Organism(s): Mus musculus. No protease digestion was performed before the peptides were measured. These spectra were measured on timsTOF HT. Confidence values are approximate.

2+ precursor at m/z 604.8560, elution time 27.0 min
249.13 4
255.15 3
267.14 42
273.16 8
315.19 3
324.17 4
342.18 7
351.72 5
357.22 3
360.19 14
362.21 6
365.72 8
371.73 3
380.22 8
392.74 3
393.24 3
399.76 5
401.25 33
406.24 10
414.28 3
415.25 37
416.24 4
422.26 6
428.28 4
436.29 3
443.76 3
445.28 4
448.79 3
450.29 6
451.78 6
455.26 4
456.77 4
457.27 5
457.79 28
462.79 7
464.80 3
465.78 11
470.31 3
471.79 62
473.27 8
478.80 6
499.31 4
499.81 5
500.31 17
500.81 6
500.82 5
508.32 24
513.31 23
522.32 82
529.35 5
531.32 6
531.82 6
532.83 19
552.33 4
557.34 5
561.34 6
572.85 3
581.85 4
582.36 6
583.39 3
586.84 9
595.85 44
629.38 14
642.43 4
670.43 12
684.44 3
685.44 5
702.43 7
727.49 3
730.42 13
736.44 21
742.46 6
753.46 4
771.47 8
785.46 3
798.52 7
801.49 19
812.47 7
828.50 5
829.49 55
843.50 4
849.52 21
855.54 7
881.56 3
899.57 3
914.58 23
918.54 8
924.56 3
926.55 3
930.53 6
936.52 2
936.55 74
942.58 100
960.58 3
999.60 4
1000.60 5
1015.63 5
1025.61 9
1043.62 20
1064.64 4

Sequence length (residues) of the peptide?
Peptide length = 11 residues.

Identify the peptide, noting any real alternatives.
1) SGKSIRTVLTF [99%]

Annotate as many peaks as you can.
b9 (942.58); b10(2+) (522.32); y8 (936.55); b9(2+) (471.79); b8 (829.49); precursor-H2O(2+) (595.85); y2 (267.14); b8(2+) (415.25); b10-H2O(2+) (513.31); a9 (914.58); y7 (849.52); y6 (736.44); b10 (1043.62); y9(2+) (532.83); a8 (801.49); b4 (360.19); b6 (629.38); b7 (730.42); b8-H2O(2+) (406.24); b10-H2O (1025.61); b7(2+) (365.72); b3 (273.16); b5 (473.27); y8-H2O (918.54); y3 (380.22); a7 (702.43); b9-H2O(2+) (462.79); b4-H2O (342.18); b8-NH3 (812.47); y3-H2O (362.21); y10(2+) (561.34); a10 (1015.63); y9 (1064.64); a5 (445.28); b5-H2O (455.26); y10-H2O(2+) (552.33); y2-H2O (249.13); internal IRTV (470.31); b9-H2O (924.56); b6(2+) (315.19); internal SIR (357.22); b3-H2O (255.15)

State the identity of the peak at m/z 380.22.
What appears at m/z 380.22 is y3, namely the last 3 residues (LTF), charge 1+.

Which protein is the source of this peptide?
All-trans-retinol dehydrogenase [NAD(+)] ADH7 (Adh7, Q64437), residues 364 to 374; it is shared, with other genes numbering 1.